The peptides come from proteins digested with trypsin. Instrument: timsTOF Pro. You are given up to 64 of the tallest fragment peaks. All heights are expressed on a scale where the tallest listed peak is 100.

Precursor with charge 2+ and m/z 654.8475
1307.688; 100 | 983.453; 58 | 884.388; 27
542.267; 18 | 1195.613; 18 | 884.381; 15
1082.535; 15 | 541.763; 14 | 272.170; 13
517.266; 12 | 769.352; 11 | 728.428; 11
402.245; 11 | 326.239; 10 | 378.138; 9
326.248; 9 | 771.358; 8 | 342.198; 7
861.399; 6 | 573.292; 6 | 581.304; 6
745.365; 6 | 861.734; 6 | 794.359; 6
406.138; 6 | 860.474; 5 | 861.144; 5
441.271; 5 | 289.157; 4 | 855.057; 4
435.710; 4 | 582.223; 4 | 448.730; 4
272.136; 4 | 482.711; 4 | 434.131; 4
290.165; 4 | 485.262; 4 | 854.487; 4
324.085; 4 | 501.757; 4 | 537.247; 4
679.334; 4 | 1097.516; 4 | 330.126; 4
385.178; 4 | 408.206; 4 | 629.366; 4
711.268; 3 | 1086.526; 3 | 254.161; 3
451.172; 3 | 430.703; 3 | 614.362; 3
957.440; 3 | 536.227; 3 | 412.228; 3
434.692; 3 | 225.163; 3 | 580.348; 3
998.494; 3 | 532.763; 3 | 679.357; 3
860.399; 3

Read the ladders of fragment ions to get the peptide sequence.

The precursor ion (m/z 654.8475, charge 2+) has a neutral mass of 1307.680 Da.

Reading from the C-terminal end, the y series starts at water plus a proton (19.018):
y2 289.157: +270.139 = possibly N + R (order not shown)
y3 402.245: +113.088 = L/I
y4 517.266: +115.021 = D
y6 769.352: +252.086 = possibly D + H (order not shown)
y7 884.388: +115.036 = D
y8 983.453: +99.065 = V
y9 1082.535: +99.082 = V
y10 1195.613: +113.078 = L/I
Gap from the last y ion to MH+: 113.07 = L/I

Result: LLVVD<252.086>DL<270.139>, incomplete where a mass is shown. Mass does not tell L from I, so L stands for either.

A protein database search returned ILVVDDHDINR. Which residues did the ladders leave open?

252.086 Da is DH, whose residues add up to 252.086.
270.139 Da is NR, whose residues add up to 270.144.
The whole peptide comes to 1307.683 Da, against 1307.680 measured.

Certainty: near certain
Ions assigned: y2-NH3 = 272.136, y2 = 289.157, b3 = 326.248, y6²⁺ = 385.178, y3 = 402.245, b9-H2O²⁺ = 501.757, y4 = 517.266, y9-H2O²⁺ = 532.763, y9²⁺ = 541.763, y9²⁺ M+1 = 542.267, y6 = 769.352, y7 = 884.388, y8 = 983.453, y9 = 1082.535, y10 = 1195.613